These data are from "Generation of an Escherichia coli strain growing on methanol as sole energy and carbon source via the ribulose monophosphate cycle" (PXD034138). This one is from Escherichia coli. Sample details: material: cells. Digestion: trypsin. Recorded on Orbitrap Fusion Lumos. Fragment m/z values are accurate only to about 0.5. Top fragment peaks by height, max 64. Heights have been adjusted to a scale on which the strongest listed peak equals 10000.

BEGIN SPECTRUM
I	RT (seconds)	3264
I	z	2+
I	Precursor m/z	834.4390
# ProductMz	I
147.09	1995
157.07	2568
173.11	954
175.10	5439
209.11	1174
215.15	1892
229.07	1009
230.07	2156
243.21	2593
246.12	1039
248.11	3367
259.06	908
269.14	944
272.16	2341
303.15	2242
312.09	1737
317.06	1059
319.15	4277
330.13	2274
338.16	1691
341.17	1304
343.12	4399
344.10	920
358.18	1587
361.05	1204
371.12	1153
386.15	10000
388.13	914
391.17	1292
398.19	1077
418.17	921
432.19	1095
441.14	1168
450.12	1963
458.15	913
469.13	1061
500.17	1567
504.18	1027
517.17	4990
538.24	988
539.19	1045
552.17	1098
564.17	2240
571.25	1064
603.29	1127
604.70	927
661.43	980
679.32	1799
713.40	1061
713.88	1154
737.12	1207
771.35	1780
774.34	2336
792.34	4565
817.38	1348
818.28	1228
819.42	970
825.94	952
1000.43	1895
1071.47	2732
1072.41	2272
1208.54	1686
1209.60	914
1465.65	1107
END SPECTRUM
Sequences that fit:
#1 IESLHAEREVLSER (confidence 0.99)
PTMs: none
Molecular formula: C70H118N22O25
Bonds covered: 6 of 13
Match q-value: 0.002
Neutral mass: 1666.863 Da
Residues whose order the peaks leave open: I1-E2, L4-E9, S12-E13
Annotation: 175.10 y1, 1071.47 y9-NH3, 243.21 b2, 157.07 y1-H2O, 330.13 b3, 1072.41 y9-NH3 iso1, 1000.43 y8-NH3, 215.15 a2, 312.09 b3-H2O, 1208.54 y10-NH3, 391.17 y3, 603.29 y5, 552.17 a5, 713.40 y12++, 504.18 y4, 1209.60 y10-NH3 iso1